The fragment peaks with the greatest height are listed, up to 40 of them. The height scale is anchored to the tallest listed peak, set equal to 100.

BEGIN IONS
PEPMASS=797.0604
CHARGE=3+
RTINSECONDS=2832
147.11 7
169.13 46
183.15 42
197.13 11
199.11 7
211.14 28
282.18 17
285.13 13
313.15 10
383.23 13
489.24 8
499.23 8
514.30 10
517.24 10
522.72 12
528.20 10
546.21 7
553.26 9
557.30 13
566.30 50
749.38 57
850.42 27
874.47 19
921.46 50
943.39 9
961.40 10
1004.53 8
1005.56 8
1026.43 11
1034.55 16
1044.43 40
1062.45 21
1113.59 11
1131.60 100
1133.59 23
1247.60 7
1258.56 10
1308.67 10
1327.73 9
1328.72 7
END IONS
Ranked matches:
1. TGTAWGSGD(+57.02)ATPVPLATPVNEYK	0.35
Peak annotations: 147.11 is y_1, 553.26 is y_4, 749.38 is y_6, 850.42 is y_7, 921.46 is y_8, 1034.55 is y_9, 1131.60 is y_10, 566.30 is y_10++, 517.24 is b_5, 961.40 is b_10, 1062.45 is b_11, 1258.56 is b_13, 1113.59 is y_10-H2O, 557.30 is y_10-H2O++, 313.15 is b_4-H2O, 499.23 is b_5-H2O, 943.39 is b_10-H2O, 1044.43 is b_11-H2O, 489.24 is a_5, 169.13 is internal PV-CO, 183.15 is internal PL-CO, 197.13 is internal PV, 199.11 is internal TP, 211.14 is internal PL, 282.18 is internal PLA, 383.23 is internal PLAT

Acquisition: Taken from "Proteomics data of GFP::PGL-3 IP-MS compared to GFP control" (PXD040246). Organism: Caenorhabditis elegans. Conditions of this sample: material: embryos; treatment: heat stress (26 °C); extract: GFP-Trap immunoprecipitation. Peptides were generated by digestion with trypsin. Acquired on Orbitrap Exploris 480 with HCD.